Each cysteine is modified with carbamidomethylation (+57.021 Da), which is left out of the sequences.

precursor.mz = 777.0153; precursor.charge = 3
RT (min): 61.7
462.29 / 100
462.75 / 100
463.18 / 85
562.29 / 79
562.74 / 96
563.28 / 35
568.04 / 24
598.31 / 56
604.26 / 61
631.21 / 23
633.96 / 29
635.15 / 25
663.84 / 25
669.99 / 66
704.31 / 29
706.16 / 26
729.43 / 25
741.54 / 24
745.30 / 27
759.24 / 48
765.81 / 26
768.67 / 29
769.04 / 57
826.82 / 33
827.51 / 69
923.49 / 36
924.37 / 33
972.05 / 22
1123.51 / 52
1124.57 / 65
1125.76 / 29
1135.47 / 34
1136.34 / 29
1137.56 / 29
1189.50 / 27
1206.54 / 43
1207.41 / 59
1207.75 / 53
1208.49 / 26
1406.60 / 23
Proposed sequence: SDVSDSSPAM(ox)AAAP(ox)SPPPSMPAAR (30%) / SDVSDSSP(ox)AMAAAP(ox)SPPPSMPAAR (5%) / other (65%)
Positional isomers that this scan does not fully resolve.
Explained peaks under the best match: 462.29 is y9++; 562.29 is y11++; 568.04 is b12++; 729.43 is y7; 826.82 is y17++; 923.49 is y9; 1123.51 is y11; 1135.47 is b12; 1136.34 is b12 isotope; 1206.54 is b13; 1406.60 is b15

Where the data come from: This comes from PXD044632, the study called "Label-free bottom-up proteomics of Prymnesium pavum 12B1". Organism(s): Prymnesium parvum. Sample conditions: strain: 12B1; material: lyophilized cell pellet; extract: tryptic peptides (urea/SDS lysate). Digestion protease: trypsin. Acquisition details: instrument Orbitrap Fusion, fragmentation CID. Fragment tolerance: 0.5 m/z.